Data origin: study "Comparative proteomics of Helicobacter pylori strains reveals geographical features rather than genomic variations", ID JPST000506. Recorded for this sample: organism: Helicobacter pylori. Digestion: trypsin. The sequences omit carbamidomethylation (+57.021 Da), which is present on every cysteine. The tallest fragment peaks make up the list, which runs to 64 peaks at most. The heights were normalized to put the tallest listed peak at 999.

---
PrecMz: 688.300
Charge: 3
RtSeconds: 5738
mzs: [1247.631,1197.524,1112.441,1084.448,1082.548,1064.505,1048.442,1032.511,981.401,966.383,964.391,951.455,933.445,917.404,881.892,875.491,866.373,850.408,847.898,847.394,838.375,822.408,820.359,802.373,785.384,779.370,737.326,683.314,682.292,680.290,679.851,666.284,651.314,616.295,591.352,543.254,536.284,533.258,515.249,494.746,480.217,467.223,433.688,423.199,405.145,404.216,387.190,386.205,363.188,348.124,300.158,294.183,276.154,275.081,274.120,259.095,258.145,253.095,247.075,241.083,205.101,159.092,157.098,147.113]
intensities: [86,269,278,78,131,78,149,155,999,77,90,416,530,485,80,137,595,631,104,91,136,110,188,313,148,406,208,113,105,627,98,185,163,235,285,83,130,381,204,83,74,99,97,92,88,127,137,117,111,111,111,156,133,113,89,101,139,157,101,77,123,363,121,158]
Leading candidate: IGEVHDGAATMDWM[Oxidation]EQEK
Confidence in the match: confident
Formula: C86H131N23O32S2 | Monoisotopic mass: 2061.8772 Da | Explained intensity: 72% | Cleavages seen: 13 of 17 | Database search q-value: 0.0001 | Species: Helicobacter pylori | Stretches of unproven order: I1-E3, V4-H5, G7-A8
Identified fragments: {"y1": 147.113, "imm W": 159.092, "internal-MD": 247.075, "internal-HD": 253.095, "y2-H2O": 258.145, "y2": 276.154, "b3": 300.158, "internal-TMD": 348.124, "y3-H2O": 386.205, "y3-NH3": 387.190, "y3": 404.216, "internal-M[Oxidation]EQ": 405.145, "internal-GEVH": 423.199, "y6++": 433.688, "b10-H2O++": 467.223, "y4-H2O": 515.249, "y4": 533.258, "b5": 536.284, "y5-CH4SO": 616.295, "b6": 651.314, "y5": 680.290, "precursor-H2O+++": 682.292, "b8": 779.370, "y6-CH4SO": 802.373, "a9": 822.408, "b9": 850.408, "y6": 866.373, "y7-CH4SO": 917.404, "b10-H2O": 933.445, "b10": 951.455, "y7": 981.401, "y8-CH4SO": 1048.442, "y8": 1112.441, "b12": 1197.524}
Probably co-isolated: KANNDLEPSLFK [z=2] - y2 294.183, b5 543.254, y5 591.352, b7 785.384, b10 1082.548, y11 1247.631